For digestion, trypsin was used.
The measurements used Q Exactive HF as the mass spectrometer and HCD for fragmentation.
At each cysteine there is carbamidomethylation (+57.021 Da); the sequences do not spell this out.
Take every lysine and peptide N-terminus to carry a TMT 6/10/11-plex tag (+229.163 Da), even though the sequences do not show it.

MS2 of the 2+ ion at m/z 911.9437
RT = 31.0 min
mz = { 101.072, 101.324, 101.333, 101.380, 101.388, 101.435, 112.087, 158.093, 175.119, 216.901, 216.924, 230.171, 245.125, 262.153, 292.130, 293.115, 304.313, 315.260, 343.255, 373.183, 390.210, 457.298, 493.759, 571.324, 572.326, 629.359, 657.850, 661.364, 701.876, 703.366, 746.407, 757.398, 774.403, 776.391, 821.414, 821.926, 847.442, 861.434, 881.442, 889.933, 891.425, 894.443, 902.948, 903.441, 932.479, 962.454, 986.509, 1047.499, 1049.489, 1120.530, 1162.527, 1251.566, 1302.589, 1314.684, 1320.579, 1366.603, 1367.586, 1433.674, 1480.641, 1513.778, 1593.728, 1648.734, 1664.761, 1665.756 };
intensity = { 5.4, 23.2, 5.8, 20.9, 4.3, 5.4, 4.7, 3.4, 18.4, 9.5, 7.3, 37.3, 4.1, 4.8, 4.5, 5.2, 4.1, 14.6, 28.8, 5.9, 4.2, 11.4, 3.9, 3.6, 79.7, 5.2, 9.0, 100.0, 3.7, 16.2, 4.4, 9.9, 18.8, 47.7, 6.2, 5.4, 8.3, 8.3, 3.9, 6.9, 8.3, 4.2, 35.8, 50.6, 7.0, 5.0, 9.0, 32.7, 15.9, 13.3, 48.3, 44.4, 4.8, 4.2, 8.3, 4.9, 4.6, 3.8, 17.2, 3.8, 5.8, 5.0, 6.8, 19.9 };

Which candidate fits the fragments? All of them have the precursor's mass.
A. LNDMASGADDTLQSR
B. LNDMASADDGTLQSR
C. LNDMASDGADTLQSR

B, peptide LNDMASADDGTLQSR. Ion matches (b and y): 17 for A, 22 for B and 18 for C.

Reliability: 99%
Peaks accounted for:
101.072,imm Q
112.087,imm R-NH3
158.093,y1-NH3
175.119,y1
230.171,tag ion
245.125,y2-NH3
262.153,y2
315.260,a1
343.255,b1
373.183,y3-NH3
390.210,y3
457.298,b2
572.326,b3
661.364,y6
703.366,b4
746.407,a5
774.403,b5
776.391,y7
861.434,b6
891.425,y8
902.948,prec-H2O++
903.441,prec-NH3++
932.479,b7
962.454,y9
1047.499,b8
1049.489,y10
1120.530,y11
1162.527,b9
1251.566,y12
1302.589,b11-H2O
1366.603,y13
1433.674,b12
1480.641,y14